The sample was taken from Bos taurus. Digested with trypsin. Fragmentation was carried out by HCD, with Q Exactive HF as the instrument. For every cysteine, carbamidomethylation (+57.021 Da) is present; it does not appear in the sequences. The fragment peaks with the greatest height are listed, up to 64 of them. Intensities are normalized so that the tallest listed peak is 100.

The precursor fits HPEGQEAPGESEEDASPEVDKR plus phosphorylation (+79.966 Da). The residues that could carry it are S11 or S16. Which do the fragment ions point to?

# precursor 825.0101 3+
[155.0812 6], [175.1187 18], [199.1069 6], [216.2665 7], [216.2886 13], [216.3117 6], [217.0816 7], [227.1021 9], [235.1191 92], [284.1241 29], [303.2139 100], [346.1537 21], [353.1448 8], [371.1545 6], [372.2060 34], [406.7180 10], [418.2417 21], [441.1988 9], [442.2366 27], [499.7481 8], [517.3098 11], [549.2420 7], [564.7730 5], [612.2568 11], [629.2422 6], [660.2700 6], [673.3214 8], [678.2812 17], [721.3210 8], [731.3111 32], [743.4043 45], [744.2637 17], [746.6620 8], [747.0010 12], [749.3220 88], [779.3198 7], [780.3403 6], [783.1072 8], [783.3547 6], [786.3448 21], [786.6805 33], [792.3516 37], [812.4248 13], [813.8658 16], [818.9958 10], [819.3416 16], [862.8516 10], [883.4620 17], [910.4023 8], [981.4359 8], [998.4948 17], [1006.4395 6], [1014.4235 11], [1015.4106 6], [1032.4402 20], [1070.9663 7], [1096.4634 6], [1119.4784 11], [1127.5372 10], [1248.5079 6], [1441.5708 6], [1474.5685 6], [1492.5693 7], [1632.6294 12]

The site turns out to be S16: HPEGQEAPGESEEDAS(ph)PEVDKR. A modification at S16 accounts for y7 at 910.4023, y8 at 981.4359 and b14 at 1492.5693, whereas one at S11 does not.

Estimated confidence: 99%
Explained peaks:
ion	m/z
internal-PG	155.0812
y1	175.1187
internal-PE-CO	199.1069
internal-ES	217.0816
internal-PE	227.1021
b2	235.1191
internal-PEG	284.1241
y2	303.2139
b3-H2O	346.1537
internal-PGES	371.1545
y6^2+	372.2060
y7-H3PO4^2+	406.7180
y3	418.2417
internal-PEVD	441.1988
y8-H3PO4^2+	442.2366
y9-H3PO4^2+	499.7481
y4	517.3098
b5	549.2420
internal-PGESEE	629.2422
b6-H2O	660.2700
b6	678.2812
a7	721.3210
b7-H2O	731.3111
y6	743.4043
b7	749.3220
y21^3+	779.3198
parent-H3PO4^3+	792.3516
y7-H3PO4	812.4248
y15-H3PO4^2+	813.8658
parent-H2O^3+	818.9958
parent-NH3^3+	819.3416
y15^2+	862.8516
y8-H3PO4	883.4620
y7	910.4023
y8	981.4359
y9-H3PO4	998.4948
y19-H3PO4^2+	1006.4395
b10-H2O	1014.4235
b10-NH3	1015.4106
b10	1032.4402
y20-H3PO4^2+	1070.9663
y9	1096.4634
b11	1119.4784
y10-H3PO4	1127.5372
b12	1248.5079
y12	1441.5708
b14-H2O	1474.5685
b14	1492.5693
b16-H3PO4	1632.6294